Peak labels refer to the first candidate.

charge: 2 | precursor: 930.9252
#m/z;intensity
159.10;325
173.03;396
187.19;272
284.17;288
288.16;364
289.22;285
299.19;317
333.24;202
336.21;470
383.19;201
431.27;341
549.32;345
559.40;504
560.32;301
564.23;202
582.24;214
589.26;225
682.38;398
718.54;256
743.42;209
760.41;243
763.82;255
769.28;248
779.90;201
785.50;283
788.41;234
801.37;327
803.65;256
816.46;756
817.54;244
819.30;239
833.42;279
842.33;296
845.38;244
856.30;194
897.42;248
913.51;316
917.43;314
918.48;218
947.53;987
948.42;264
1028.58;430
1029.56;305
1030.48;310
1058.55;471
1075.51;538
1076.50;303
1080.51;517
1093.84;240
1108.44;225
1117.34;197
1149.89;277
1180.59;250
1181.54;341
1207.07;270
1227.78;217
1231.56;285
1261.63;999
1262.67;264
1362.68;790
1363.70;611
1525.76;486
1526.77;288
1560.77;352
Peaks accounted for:
- y2 +HK, 284.17
- y3 +F, 431.27
- y7, 816.46
- y8 +M, 947.53
- y9 +Q, 1075.51
- y10 +W, 1261.63
- y11 +T, 1362.68
- y12 +Y, 1525.76
- b2 +TA, 173.03
- b3 +Y, 336.21
- b5-H2O, 582.24
- b7-NH3, 897.42
- imm(W), 159.10
- y7+i, 817.54
- y8+i, 948.42
- y9+i, 1076.50
- y10+i, 1262.67
- y11+i, 1363.70
- y12+i, 1526.77
Putative peptide: TAYYTWQMGQAEFHK - confident, 99%
Modified residues: none; Formula: C86H117N21O24S; Monoisotopic mass: 1859.8301 Da; Precursor error: +3.1 ppm; Bonds covered: 9 of 14; Order taken from the database: T1-A2, G9-E12, H14-K15

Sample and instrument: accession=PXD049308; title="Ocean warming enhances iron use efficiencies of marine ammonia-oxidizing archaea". The biological material was derived from Nitrosopumilus maritimus SCM1. Recorded for this sample: strain: SCM1; material: whole cells; medium: trace metal clean medium with 1 mM ammonia. Digestion was done with trypsin. Instrument for these spectra: Orbitrap Fusion. Low-resolution MS/MS; allow 0.5 m/z on fragment masses.